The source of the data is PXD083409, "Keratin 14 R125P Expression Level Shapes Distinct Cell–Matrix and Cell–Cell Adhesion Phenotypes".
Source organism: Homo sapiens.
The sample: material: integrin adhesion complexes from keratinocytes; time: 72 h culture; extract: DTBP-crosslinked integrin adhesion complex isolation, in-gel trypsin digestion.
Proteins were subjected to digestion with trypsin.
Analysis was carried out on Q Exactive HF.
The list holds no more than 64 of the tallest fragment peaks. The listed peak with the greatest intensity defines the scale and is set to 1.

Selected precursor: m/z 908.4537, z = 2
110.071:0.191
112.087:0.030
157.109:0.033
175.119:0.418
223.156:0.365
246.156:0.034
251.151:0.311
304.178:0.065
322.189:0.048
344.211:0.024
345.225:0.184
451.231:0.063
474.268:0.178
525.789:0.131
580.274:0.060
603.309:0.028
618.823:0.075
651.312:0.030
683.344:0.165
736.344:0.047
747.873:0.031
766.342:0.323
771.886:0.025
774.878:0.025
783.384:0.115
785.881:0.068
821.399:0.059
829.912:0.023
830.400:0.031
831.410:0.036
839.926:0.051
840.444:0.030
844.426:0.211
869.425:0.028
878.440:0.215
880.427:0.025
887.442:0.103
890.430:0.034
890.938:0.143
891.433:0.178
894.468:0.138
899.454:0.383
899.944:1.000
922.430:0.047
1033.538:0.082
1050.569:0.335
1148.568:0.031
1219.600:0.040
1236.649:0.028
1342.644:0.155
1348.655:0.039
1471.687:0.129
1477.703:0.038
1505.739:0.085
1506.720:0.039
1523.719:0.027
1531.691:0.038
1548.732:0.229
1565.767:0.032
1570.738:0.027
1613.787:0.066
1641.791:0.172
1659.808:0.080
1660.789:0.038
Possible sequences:
1. HIAEEADRKYEEVAR: 99%
PTMs: none
Elemental formula: C77H122N24O27
Precursor mass error: +0.9 ppm
Intensity explained: 82%
Bond coverage: 13 of 14
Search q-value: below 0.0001
Peak assignments:
110.071:0.191 [Imm-H]
112.087:0.030 [Imm-R-17]
157.109:0.033 [y1-18]
175.119:0.418 [y1]
223.156:0.365 [a2]
246.156:0.034 [y2]
251.151:0.311 [b2]
304.178:0.065 [b3-18]
322.189:0.048 [b3]
344.211:0.024 [n/a]
345.225:0.184 [y3]
451.231:0.063 [b4]
474.268:0.178 [y4]
525.789:0.131 [y8(2+)]
580.274:0.060 [b5]
603.309:0.028 [y5]
618.823:0.075 [y10(2+)]
651.312:0.030 [b6]
683.344:0.165 [y11(2+)]
736.344:0.047 [b12(2+)]
747.873:0.031 [y12(2+)]
766.342:0.323 [b7]
771.886:0.025 [n/a]
774.878:0.025 [y13-17(2+)]
783.384:0.115 [y13(2+)]
785.881:0.068 [b13(2+)]
821.399:0.059 [b14(2+)]
829.912:0.023 [n/a]
830.400:0.031 [n/a]
831.410:0.036 [y14-17(2+)]
839.926:0.051 [y14(2+)]
840.444:0.030 [n/a]
844.426:0.211 [n/a]
869.425:0.028 [n/a]
878.440:0.215 [n/a]
880.427:0.025 [n/a]
887.442:0.103 [n/a]
890.430:0.034 [n/a]
890.938:0.143 [n/a]
891.433:0.178 [n/a]
894.468:0.138 [y7]
899.454:0.383 [precursor-18(2+)]
899.944:1.000 [precursor-17(2+)]
922.430:0.047 [b8]
1033.538:0.082 [y8-17]
1050.569:0.335 [y8]
1148.568:0.031 [y9-17]
1219.600:0.040 [y10-17]
1236.649:0.028 [y10]
1342.644:0.155 [b11]
1348.655:0.039 [y11-17]
1471.687:0.129 [b12]
1477.703:0.038 [y12-17]
1505.739:0.085 [n/a]
1506.720:0.039 [n/a]
1523.719:0.027 [n/a]
1531.691:0.038 [n/a]
1548.732:0.229 [y13-17]
1565.767:0.032 [y13]
1570.738:0.027 [b13]
1613.787:0.066 [a14]
1641.791:0.172 [b14]
1659.808:0.080 [n/a]
1660.789:0.038 [n/a]